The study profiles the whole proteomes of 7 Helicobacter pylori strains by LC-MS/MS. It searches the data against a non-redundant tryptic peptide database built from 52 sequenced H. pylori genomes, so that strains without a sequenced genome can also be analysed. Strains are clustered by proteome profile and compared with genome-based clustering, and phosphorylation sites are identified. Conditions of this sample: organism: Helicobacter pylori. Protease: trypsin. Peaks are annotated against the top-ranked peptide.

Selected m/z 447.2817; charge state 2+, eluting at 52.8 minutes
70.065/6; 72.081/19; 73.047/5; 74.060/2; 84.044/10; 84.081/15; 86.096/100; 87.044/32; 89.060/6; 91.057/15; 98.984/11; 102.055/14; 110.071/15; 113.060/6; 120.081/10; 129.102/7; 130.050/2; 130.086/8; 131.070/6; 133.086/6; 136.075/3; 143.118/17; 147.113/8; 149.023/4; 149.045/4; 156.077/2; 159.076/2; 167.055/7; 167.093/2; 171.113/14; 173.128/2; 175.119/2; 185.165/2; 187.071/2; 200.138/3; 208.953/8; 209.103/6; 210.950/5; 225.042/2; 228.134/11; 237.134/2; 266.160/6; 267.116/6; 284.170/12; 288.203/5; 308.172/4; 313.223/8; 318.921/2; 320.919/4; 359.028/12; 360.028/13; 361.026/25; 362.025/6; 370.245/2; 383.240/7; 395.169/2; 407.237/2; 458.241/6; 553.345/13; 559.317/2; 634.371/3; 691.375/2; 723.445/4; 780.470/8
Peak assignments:
m/z 72.081: imm. V
m/z 84.081: imm. K-NH3
m/z 86.096: imm. L/I
m/z 110.071: imm. H
m/z 129.102: y1-H2O+
m/z 130.086: y1-NH3+
m/z 143.118: a2+
m/z 147.113: y1+
m/z 171.113: b2+
m/z 200.138: a3+
m/z 228.134: b3+
m/z 237.134: internal-VH
m/z 266.160: y2-H2O+
m/z 284.170: y2+
m/z 383.240: y3+
m/z 407.237: internal-GIVH
m/z 553.345: y5+
m/z 723.445: y7+
m/z 780.470: y8+
Leading candidate: LGGIGIVHK
Reliability: high
Elemental formula: C41H72N12O10 | Share of listed intensity explained: 49% | Bonds covered: 7 of 8 | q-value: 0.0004 | Species: Helicobacter pylori